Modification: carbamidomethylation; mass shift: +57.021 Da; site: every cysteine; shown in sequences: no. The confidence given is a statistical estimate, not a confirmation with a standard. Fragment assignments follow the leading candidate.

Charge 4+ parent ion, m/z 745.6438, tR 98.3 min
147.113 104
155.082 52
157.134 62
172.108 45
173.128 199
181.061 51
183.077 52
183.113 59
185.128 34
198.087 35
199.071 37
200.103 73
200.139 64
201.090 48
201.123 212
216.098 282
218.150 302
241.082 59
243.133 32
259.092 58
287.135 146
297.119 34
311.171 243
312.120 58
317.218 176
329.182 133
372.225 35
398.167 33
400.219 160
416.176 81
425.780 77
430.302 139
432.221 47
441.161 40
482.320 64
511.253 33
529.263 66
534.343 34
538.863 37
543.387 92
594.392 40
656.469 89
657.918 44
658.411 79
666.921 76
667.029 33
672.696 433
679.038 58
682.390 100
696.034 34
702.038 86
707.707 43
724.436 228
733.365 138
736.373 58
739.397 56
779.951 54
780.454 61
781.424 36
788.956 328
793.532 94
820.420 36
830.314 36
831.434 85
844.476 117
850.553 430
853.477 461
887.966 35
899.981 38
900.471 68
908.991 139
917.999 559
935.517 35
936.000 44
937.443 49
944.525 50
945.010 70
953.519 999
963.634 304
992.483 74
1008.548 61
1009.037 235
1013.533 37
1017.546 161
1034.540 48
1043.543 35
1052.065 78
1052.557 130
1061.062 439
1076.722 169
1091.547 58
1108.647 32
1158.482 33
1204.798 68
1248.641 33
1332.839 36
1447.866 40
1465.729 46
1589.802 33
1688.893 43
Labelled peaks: y1 +K at 147.11, y13 at 1589.80, y21^2+ at 1248.64, b2 +AI at 185.13, b10 at 953.52, y4-18 at 400.22, y5-18 at 529.26, y18-17^2+ at 1091.55, b10-18 at 935.52, a2 at 157.13
Possible identities:
#1 AIGIEPSLATYHHIIQLFYQHESPSK 0.60
Observed mass: 2978.546 Da
Probably co-isolated: ISQAEEEDQQLLGHLLLVAK (3+, m/z 745.41): b2 at 201.12, y2 at 218.15, y3 at 317.22, b3 at 329.18, y4 at 430.30, y5 at 543.39, y6 at 656.47, y7 at 793.53, y8 at 850.55, y9 at 963.63, y10 at 1076.72, b10 at 1158.48, y12 at 1332.84, y13 at 1447.87

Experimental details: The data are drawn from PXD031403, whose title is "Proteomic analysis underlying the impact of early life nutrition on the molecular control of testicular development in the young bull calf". The sample is from Bos taurus. Sample details: material: testes parenchyma. Protein cleavage by trypsin. Instrument: Q Exactive; fragmentation: HCD.